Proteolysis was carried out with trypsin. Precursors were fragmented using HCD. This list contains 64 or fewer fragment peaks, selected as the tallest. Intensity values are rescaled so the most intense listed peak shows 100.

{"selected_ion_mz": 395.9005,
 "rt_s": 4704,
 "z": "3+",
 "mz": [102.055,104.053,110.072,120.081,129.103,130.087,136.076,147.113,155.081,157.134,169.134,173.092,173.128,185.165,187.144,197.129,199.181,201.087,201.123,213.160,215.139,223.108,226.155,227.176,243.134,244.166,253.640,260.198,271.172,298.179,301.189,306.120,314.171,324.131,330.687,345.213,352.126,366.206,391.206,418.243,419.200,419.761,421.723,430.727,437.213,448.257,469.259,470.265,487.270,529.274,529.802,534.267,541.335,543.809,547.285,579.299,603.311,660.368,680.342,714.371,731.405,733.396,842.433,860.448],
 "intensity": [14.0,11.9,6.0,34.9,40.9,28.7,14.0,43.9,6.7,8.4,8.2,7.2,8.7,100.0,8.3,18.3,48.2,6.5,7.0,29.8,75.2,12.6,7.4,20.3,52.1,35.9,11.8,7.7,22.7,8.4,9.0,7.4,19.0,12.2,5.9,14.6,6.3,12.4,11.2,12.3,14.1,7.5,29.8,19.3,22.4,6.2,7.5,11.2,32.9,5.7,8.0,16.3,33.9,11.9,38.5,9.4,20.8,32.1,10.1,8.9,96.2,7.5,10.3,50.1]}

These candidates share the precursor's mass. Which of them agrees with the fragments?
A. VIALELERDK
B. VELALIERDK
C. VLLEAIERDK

Answer: C
b and y ions matched in the spectrum: 8 for A, 6 for B and 12 for C.

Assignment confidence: firm
Explained peaks: imm E 102.055, y1-H2O 129.103, y1-NH3 130.087, y1 147.113, int. EA-CO 173.092, a2 185.165, int. LL-CO 199.181, int. EA 201.087, b2 213.160, int. LE-CO 215.139, int. LL 227.176, int. LE 243.134, int. LEA 314.171, y5^2 330.687, y6^2 366.206, y3 418.243, y7-H2O^2 421.723, y7^2 430.727, y8^2 487.270, y4-H2O 529.274, y9^2 543.809, y4 547.285, y5 660.368, y6 731.405, y7-H2O 842.433, y7 860.448